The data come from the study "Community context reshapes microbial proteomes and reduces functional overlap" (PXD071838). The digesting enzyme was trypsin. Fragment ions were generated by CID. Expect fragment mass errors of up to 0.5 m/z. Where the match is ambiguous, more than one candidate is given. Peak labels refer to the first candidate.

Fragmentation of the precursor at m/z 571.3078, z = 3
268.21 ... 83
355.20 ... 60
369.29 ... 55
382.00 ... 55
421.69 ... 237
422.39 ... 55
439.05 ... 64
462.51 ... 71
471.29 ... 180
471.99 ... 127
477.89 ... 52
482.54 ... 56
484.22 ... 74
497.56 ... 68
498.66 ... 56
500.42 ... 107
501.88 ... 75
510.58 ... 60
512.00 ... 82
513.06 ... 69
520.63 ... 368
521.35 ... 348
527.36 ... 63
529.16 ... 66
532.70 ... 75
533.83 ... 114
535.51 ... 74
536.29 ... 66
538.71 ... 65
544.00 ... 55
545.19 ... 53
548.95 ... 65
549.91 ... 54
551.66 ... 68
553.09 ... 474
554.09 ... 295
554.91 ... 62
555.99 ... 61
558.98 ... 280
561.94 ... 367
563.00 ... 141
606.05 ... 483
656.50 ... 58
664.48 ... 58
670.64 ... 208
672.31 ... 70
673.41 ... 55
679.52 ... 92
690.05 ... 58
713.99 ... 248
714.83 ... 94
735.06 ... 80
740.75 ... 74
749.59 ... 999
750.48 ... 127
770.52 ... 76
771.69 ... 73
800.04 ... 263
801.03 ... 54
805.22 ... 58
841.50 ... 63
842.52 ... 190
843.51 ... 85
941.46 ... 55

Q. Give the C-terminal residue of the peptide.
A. Arginine, written R.

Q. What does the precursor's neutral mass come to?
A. Evaluating 3 × (m/z − 1.00728) gives 1710.902 Da.

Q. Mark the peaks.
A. 268.21 b3-H2O; 355.20 b4-H2O; 421.69 y8++; 471.29 y9++; 520.63 y10++; 533.83 y16+++; 606.05 y12++; 670.64 y13++; 672.31 b7; 713.99 y14++; 749.59 y15++; 800.04 y16++; 842.52 y8; 843.51 y8 isotope; 941.46 y9

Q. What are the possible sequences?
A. LTASEGIVVPYVHGGGR
ID confidence: near certain

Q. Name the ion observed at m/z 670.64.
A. m/z 670.64 is assigned as y13++, that is, the last 13 residues (EGIVVPYVHGGGR), charge 2+.

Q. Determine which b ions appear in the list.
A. b7.